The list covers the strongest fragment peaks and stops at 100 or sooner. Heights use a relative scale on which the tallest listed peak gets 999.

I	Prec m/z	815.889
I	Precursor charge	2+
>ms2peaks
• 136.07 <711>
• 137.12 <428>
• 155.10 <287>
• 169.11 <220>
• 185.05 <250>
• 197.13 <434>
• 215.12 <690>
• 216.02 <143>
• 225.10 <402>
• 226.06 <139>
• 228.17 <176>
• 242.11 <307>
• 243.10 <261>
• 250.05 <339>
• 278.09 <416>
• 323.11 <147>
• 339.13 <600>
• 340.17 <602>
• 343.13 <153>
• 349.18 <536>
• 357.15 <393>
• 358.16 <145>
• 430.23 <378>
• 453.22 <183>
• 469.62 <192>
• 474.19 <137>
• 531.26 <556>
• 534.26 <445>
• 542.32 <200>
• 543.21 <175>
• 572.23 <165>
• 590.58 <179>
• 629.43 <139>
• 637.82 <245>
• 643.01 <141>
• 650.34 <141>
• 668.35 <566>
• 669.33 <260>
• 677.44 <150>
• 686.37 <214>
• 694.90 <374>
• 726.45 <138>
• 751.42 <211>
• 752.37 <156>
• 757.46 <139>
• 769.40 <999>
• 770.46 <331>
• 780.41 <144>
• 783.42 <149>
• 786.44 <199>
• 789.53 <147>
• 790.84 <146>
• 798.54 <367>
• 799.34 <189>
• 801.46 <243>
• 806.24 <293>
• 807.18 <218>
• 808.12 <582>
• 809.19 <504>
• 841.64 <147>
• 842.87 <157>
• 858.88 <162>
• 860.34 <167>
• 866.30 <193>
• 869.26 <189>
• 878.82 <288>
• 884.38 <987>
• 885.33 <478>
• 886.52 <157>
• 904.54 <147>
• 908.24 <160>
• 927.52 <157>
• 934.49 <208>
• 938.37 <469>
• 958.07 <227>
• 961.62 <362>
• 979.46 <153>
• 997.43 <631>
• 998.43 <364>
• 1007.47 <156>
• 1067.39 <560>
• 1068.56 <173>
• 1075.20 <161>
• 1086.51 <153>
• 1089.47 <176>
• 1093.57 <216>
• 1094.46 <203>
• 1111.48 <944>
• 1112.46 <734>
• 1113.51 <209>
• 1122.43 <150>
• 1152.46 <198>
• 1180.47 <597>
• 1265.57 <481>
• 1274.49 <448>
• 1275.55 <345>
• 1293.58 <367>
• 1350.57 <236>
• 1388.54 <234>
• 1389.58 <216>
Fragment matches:
769.40,y(7)
884.38,y(8)
1111.48,y(10)
1112.46,y(10) isotope
136.07,imm(Y)
215.12,a(2)
997.43,y(9)
340.17,b(3)-NH3
339.13,b(3)-H2O
668.35,y(6)
531.26,y(5)
885.33,y(8) isotope
1274.49,y(11)
225.10,b(2)-H2O
357.15,b(3)
430.23,y(4)
694.90,y(12)^2
998.43,y(9) isotope
1275.55,y(11) isotope
770.46,y(7) isotope
242.11,y(2)
243.10,b(2)
669.33,y(6) isotope
185.05,y(1)
637.82,y(11)^2
1388.54,y(12)
751.42,y(13)^2 or y(7)-H2O
343.13,y(3)
979.46,y(9)-H2O
650.34,y(6)-H2O
Putative peptide: ELNYNLDTHTSTGR(+10) [0.99]
Mods: a heavy SILAC label on R14 | Explained intensity: 45% | Protein's organism: Homo sapiens

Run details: Organism of origin: Homo sapiens. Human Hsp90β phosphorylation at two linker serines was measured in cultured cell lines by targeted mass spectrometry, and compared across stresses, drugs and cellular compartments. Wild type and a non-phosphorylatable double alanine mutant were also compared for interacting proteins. Tandem mass spectra were obtained on Orbitrap Fusion. The fragment scans are low resolution (about ±0.5 m/z).